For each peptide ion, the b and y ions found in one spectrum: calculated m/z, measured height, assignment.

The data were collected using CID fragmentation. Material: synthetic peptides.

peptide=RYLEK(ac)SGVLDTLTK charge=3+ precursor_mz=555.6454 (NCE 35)
mz:248.16 ab:5 "y2"
mz:345.71 ab:8 "y6++"
mz:361.24 ab:2 "y3"
mz:366.71 ab:22 "b5++"
mz:395.24 ab:11 "y7++"
mz:410.22 ab:13 "b6++"
mz:423.75 ab:11 "y8++"
mz:433.26 ab:3 "b3"
mz:438.73 ab:12 "b7++"
mz:462.29 ab:5 "y4"
mz:467.27 ab:8 "y9++"
mz:488.27 ab:94 "b8++"
mz:544.81 ab:52 "b9++"
mz:562.30 ab:4 "b4"
mz:577.32 ab:44 "y5"
mz:602.32 ab:4 "b10++"
mz:616.84 ab:2 "y11++"
mz:652.85 ab:4 "b11++"
mz:690.40 ab:100 "y6"
mz:709.39 ab:16 "b12++"
mz:732.40 ab:10 "b5"
mz:759.91 ab:20 "b13++"
mz:789.47 ab:18 "y7"
mz:819.44 ab:8 "b6"
mz:846.49 ab:14 "y8"
mz:876.46 ab:24 "b7"
mz:933.53 ab:12 "y9"
mz:975.53 ab:10 "b8"

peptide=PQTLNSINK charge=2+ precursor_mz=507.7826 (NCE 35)
mz:226.12 ab:34 "b2"
mz:261.16 ab:9 "y2"
mz:327.17 ab:9 "b3"
mz:374.24 ab:3 "y3"
mz:440.25 ab:5 "b4"
mz:459.26 ab:3 "y8++"
mz:461.27 ab:8 "y4"
mz:554.29 ab:3 "b5"
mz:575.31 ab:12 "y5"
mz:641.33 ab:2 "b6"
mz:688.40 ab:16 "y6"
mz:754.41 ab:3 "b7"
mz:789.45 ab:100 "y7"
mz:868.45 ab:5 "b8"
mz:917.51 ab:9 "y8"

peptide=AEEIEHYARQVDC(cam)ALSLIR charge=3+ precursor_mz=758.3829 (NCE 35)
mz:288.20 ab:2 "y2"
mz:330.13 ab:15 "b3"
mz:401.29 ab:3 "y3"
mz:416.74 ab:2 "y7++"
mz:436.69 ab:2 "b7++"
mz:443.21 ab:4 "b4"
mz:474.25 ab:2 "y8++"
mz:488.32 ab:14 "y4"
mz:550.26 ab:6 "b9++"
mz:572.26 ab:4 "b5"
mz:587.82 ab:3 "y10++"
mz:601.40 ab:16 "y5"
mz:614.29 ab:20 "b10++"
mz:663.83 ab:37 "b11++"
mz:665.87 ab:26 "y11++"
mz:672.44 ab:15 "y6"
mz:701.39 ab:44 "y12++"
mz:709.32 ab:14 "b6"
mz:721.34 ab:39 "b12++"
mz:782.92 ab:69 "y13++"
mz:801.35 ab:14 "b13++"
mz:832.47 ab:56 "y7"
mz:836.87 ab:18 "b14++"
mz:851.45 ab:100 "y14++"
mz:872.38 ab:16 "b7"
mz:893.41 ab:16 "b15++"
mz:915.97 ab:97 "y15++"
mz:936.93 ab:11 "b16++"
mz:943.42 ab:10 "b8"
mz:947.50 ab:37 "y8"
mz:972.51 ab:38 "y16++"
mz:993.47 ab:4 "b17++"
mz:1037.03 ab:47 "y17++"
mz:1046.57 ab:8 "y9"
mz:1050.01 ab:4 "b18++"
mz:1099.52 ab:3 "b9"
mz:1101.55 ab:3 "y18++"
mz:1174.62 ab:5 "y10"
mz:1227.58 ab:2 "b10"

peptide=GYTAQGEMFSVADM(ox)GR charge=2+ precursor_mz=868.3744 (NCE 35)
mz:322.14 ab:5 "b3"
mz:379.18 ab:17 "y3"
mz:393.18 ab:5 "b4"
mz:494.20 ab:31 "y4"
mz:521.24 ab:10 "b5"
mz:565.24 ab:83 "y5"
mz:578.26 ab:4 "b6"
mz:664.31 ab:29 "y6"
mz:672.29 ab:15 "y12++"
mz:707.30 ab:32 "b7"
mz:751.34 ab:100 "y7"
mz:758.33 ab:28 "y14++"
mz:838.34 ab:29 "b8"
mz:839.86 ab:6 "y15++"
mz:898.41 ab:65 "y8"
mz:985.41 ab:38 "b9"
mz:1029.45 ab:60 "y9"
mz:1072.44 ab:14 "b10"
mz:1158.49 ab:23 "y10"
mz:1171.51 ab:28 "b11"
mz:1215.51 ab:95 "y11"
mz:1242.55 ab:17 "b12"
mz:1343.57 ab:27 "y12"
mz:1357.57 ab:11 "b13"
mz:1414.61 ab:8 "y13"
mz:1504.61 ab:6 "b14"
mz:1515.66 ab:1 "y14"
mz:1561.63 ab:3 "b15"

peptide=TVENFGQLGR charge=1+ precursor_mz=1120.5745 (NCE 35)
mz:345.22 ab:3 "y3"
mz:444.21 ab:1 "b4"
mz:473.28 ab:2 "y4"
mz:530.30 ab:10 "y5"
mz:591.28 ab:6 "b5"
mz:648.30 ab:1 "b6"
mz:677.37 ab:11 "y6"
mz:776.36 ab:2 "b7"
mz:791.42 ab:100 "y7"
mz:889.44 ab:4 "b8"
mz:920.46 ab:5 "y8"
mz:946.46 ab:2 "b9"
mz:1019.53 ab:6 "y9"

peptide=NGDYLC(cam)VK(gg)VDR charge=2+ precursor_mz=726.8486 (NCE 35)
mz:287.10 ab:15 "b3"
mz:290.15 ab:14 "y2"
mz:389.21 ab:24 "y3"
mz:445.73 ab:3 "y6++"
mz:450.16 ab:12 "b4"
mz:502.27 ab:8 "y7++"
mz:563.25 ab:18 "b5"
mz:583.80 ab:19 "y8++"
mz:631.35 ab:58 "y4"
mz:641.32 ab:17 "y9++"
mz:669.83 ab:40 "y10++"
mz:730.42 ab:2 "y5"
mz:822.35 ab:13 "b7"
mz:890.45 ab:100 "y6"
mz:1003.54 ab:48 "y7"
mz:1064.48 ab:13 "b8"
mz:1163.55 ab:9 "b9"
mz:1166.60 ab:20 "y8"
mz:1278.58 ab:6 "b10"
mz:1281.63 ab:1 "y9"

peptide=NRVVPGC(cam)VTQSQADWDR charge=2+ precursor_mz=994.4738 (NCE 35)
mz:370.22 ab:1 "b3"
mz:441.73 ab:4 "b8++"
mz:469.29 ab:10 "b4"
mz:476.23 ab:45 "y3"
mz:591.25 ab:3 "y4"
mz:662.29 ab:3 "y5"
mz:760.33 ab:7 "y13++"
mz:783.39 ab:1 "b7"
mz:790.35 ab:4 "y6"
mz:809.87 ab:2 "y14++"
mz:849.90 ab:1 "b15++"
mz:859.40 ab:2 "y15++"
mz:877.38 ab:6 "y7"
mz:882.46 ab:3 "b8"
mz:907.42 ab:2 "b16++"
mz:937.45 ab:2 "y16++"
mz:983.51 ab:3 "b9"
mz:1005.44 ab:2 "y8"
mz:1106.49 ab:6 "y9"
mz:1111.57 ab:6 "b10"
mz:1198.60 ab:4 "b11"
mz:1205.55 ab:2 "y10"
mz:1326.66 ab:4 "b12"
mz:1365.59 ab:2 "y11"
mz:1397.70 ab:6 "b13"
mz:1422.61 ab:3 "y12"
mz:1512.72 ab:100 "b14"
mz:1519.66 ab:35 "y13"
mz:1618.73 ab:5 "y14"
mz:1698.80 ab:1 "b15"
mz:1717.80 ab:6 "y15"
mz:1813.83 ab:41 "b16"

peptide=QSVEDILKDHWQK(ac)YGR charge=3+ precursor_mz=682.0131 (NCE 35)
mz:395.20 ab:3 "y3"
mz:440.23 ab:6 "y6++"
mz:508.76 ab:15 "y7++"
mz:559.24 ab:2 "b5"
mz:565.31 ab:8 "y4"
mz:566.27 ab:8 "y8++"
mz:583.30 ab:2 "b10++"
mz:630.32 ab:12 "y9++"
mz:672.32 ab:5 "b6"
mz:676.34 ab:100 "b11++"
mz:686.86 ab:13 "y10++"
mz:693.37 ab:9 "y5"
mz:743.40 ab:25 "y11++"
mz:800.92 ab:20 "y12++"
mz:865.44 ab:14 "y13++"
mz:879.45 ab:7 "y6"
mz:914.97 ab:16 "y14++"
mz:935.46 ab:1 "b15++"
mz:958.49 ab:4 "y15++"
mz:1016.51 ab:2 "y7"
mz:1131.53 ab:1 "y8"

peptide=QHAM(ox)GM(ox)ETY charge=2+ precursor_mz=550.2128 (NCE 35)
mz:182.08 ab:14 "y1"
mz:266.12 ab:1 "b2"
mz:283.13 ab:18 "y2"
mz:337.16 ab:2 "b3"
mz:409.15 ab:5 "b7++"
mz:412.17 ab:5 "y3"
mz:459.68 ab:63 "b8++"
mz:484.20 ab:6 "b4"
mz:486.18 ab:6 "y8++"
mz:541.22 ab:100 "b5"
mz:616.23 ab:4 "y5"
mz:688.25 ab:7 "b6"
mz:763.26 ab:2 "y6"
mz:817.30 ab:17 "b7"
mz:834.30 ab:2 "y7"
mz:918.34 ab:14 "b8"